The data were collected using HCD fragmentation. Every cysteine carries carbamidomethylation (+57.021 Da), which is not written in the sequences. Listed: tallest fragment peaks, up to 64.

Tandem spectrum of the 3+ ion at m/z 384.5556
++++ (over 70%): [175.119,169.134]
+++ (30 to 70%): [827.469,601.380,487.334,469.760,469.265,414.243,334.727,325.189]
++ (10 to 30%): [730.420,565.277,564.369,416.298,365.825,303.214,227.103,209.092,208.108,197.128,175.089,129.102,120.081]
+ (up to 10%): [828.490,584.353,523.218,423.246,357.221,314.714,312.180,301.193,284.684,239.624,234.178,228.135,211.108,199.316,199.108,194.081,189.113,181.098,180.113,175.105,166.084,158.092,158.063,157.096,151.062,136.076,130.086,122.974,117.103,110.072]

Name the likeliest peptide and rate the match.
PVQPENALKR
Confidence: 99%

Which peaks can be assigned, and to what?
y(1)-NH3 at 158.092, a(2) at 169.134, y(1) at 175.119, b(2) at 197.128, PE-CO internal at 199.108, PE-H2O internal at 209.092, PE internal at 227.103, VQ internal at 228.135, y(5)++ at 301.193, y(2) at 303.214, b(3) at 325.189, y(7)++ at 414.243, y(3) at 416.298, y(8)-H2O++ at 469.265, y(8)-NH3++ at 469.760, y(4) at 487.334, y(5)-NH3 at 584.353, y(5) at 601.380, y(6) at 730.420, y(7) at 827.469

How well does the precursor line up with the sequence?
From the calculated m/z, 384.5559, an error of -0.8 ppm follows.

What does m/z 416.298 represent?
m/z 416.298 is y(3): the last 3 residues (LKR), charge 1+.

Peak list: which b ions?
b2 and b3.